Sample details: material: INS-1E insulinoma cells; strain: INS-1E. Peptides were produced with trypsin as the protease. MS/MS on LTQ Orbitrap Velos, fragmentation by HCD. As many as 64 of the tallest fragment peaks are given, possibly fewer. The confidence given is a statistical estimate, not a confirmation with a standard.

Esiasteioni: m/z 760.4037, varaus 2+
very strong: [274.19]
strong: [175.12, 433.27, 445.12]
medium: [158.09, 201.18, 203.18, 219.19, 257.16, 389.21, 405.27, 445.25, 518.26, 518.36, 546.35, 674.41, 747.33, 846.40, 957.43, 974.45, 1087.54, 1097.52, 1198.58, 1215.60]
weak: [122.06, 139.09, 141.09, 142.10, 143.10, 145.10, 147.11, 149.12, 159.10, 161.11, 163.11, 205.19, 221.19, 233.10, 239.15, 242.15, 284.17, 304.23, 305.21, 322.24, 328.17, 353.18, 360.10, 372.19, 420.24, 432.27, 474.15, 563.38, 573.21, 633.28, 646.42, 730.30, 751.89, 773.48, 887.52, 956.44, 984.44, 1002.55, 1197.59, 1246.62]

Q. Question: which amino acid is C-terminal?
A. R = arginine.

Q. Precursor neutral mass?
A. With 1.00728 as the proton mass, (m/z − 1.00728) × 2 = 1518.793 Da.

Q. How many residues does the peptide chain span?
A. A total of 10 residues.

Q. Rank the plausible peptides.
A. [iTRAQ8plex]-QIQVNDEDVR - very strong, 99%

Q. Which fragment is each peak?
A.
175.12 → y1
274.19 → y2
389.21 → y3
518.26 → y4
633.28 → y5
747.33 → y6
846.40 → y7
974.45 → y8
1087.54 → y9
433.27 → b1
546.35 → b2
674.41 → b3
773.48 → b4
887.52 → b5
1002.55 → b6
1246.62 → b8
158.09 → y1-NH3
257.16 → y2-NH3
372.19 → y3-NH3
730.30 → y6-NH3
956.44 → y8-H2O
957.43 → y8-NH3
405.27 → a1
518.36 → a2
646.42 → a3
751.89 → p-NH3^2
242.15 → internal IQ
360.10 → internal DED
474.15 → internal NDED
305.21 → whole tag

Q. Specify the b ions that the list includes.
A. b1, b2, b3, b4, b5, b6 and b8.

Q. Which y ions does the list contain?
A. y1, y2, y3, y4, y5, y6, y7, y8 and y9.